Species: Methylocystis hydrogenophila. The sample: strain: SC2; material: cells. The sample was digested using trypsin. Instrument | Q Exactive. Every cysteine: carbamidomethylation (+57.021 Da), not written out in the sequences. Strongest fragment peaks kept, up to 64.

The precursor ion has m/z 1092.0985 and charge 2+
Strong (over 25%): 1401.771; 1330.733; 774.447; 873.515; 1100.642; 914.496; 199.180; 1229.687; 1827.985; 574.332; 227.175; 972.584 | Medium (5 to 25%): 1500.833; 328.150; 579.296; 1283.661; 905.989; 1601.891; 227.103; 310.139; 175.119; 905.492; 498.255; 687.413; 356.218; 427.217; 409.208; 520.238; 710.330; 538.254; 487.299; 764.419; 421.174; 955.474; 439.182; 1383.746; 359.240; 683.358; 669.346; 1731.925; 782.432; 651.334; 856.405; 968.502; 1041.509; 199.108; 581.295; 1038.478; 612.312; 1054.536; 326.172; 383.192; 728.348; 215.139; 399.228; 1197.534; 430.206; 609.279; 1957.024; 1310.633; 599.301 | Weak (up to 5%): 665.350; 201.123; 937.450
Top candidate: LIEPETVATEQVVSLSQAIR
ID confidence: 0.99
Other contenders: none
PTMs: none; Matched intensity: 77%; Bonds covered: 16 of 19; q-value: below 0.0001; Observed mass: 2182.182 Da
Labelled peaks:
175.119  y1
199.108  int EP-CO
199.180  a2
201.123  int TV
227.103  int EP
227.175  b2
310.139  int PET-H2O
328.150  int PET
356.218  b3
359.240  y3
427.217  int PETV
487.299  y4
498.255  int PETVA
574.332  y5
599.301  int PETVAT
665.350  b6-H2O
683.358  b6
687.413  y6
764.419  b7-H2O
774.447  y7
782.432  b7
873.515  y8
905.492  y17-H2O^2
905.989  y17-NH3^2
914.496  y17^2
972.584  y9
1100.642  y10
1229.687  y11
1330.733  y12
1401.771  y13
1500.833  y14
1601.891  y15
1827.985  y17
1957.024  y18